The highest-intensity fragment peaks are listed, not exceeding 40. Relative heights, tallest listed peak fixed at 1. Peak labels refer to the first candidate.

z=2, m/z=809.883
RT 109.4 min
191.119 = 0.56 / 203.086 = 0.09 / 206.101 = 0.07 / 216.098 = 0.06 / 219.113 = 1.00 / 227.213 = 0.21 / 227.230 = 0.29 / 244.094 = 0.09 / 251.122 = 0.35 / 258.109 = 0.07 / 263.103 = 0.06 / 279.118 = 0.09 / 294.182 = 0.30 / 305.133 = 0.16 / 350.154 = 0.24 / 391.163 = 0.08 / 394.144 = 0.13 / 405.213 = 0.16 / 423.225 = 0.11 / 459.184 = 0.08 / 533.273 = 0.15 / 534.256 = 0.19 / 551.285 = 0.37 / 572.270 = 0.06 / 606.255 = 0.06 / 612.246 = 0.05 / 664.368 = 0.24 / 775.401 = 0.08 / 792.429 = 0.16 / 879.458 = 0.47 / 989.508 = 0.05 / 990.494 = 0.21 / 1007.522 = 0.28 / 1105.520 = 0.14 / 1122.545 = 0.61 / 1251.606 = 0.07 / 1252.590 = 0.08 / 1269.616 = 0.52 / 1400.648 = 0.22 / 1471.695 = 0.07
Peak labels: y2 +FK (294.182) | y3 +E (423.225) | y4 +Q (551.285) | y5 +I (664.368) | y6 +Q (792.429) | y7 +S (879.458) | y8 +Q (1007.522) | y9 +D (1122.545) | y10 +F (1269.616) | y11 +M (1400.648) | y12 +A (1471.695) | b2 +FA (219.113) | b3 +M (350.154) | b5 +FD (612.246) | y3-H2O (405.213) | y4-H2O (533.273) | y4-NH3 (534.256) | y6-NH3 (775.401) | y8-H2O (989.508) | y8-NH3 (990.494) | y9-NH3 (1105.520) | y10-H2O (1251.606) | y10-NH3 (1252.590) | a2 (191.119) | internal AM (203.086) | internal QS (216.098) | internal DQ (244.094) | internal MF-CO (251.122) | internal QE (258.109) | internal FD (263.103) | internal MF (279.118) | internal FDQ (391.163) | internal MFD (394.144) | internal DQSQ (459.184)
Call: FAMFDQSQIQEFK
Estimated confidence: 0.99
Modified residues: none; Molecular formula: C74H107N17O22S; Intensity explained: 90%; Order not shown by the fragments: F12-K13

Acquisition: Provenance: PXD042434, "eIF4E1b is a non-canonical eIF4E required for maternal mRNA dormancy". The sample under study is from Danio rerio. The proteins were cleaved with trypsin. Ions fragmented via HCD.